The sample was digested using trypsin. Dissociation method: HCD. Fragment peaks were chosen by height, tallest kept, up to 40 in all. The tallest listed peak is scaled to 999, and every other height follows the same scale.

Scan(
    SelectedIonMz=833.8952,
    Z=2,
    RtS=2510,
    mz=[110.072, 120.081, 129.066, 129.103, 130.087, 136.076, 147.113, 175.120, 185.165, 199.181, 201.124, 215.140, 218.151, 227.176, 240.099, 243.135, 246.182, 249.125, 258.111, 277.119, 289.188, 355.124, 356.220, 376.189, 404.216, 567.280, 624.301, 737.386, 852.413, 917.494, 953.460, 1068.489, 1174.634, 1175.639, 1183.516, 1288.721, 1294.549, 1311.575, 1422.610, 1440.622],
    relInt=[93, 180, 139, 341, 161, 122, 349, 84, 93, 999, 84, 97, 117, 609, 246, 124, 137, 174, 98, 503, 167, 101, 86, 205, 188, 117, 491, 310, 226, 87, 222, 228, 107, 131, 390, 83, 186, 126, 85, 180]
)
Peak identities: y1-H2O at 129.103; y1-NH3 at 130.087; Y immonium at 136.076; y1 at 147.113; a2 at 199.181; y2-NH3 at 201.124; int LE-CO at 215.140; y2 at 218.151; b2 at 227.176; int EQ-H2O at 240.099; int LE at 243.135; int EQ at 258.111; y3 at 289.188; b3 at 356.220; y4 at 404.216; y5 at 567.280; y6 at 624.301; y7 at 737.386; y8 at 852.413; y9 at 953.460; y10 at 1068.489; y11 at 1183.516; y12-NH3 at 1294.549; y12 at 1311.575; y13-H2O at 1422.610; y13 at 1440.622
Ranked matches: {"LLEQDDTDLGYDAAK": 0.99}
Elemental formula: C71H111N17O29; Monoisotopic mass: 1665.7734 Da; Share of listed intensity explained: 75%; Cleavages seen: 13 of 14; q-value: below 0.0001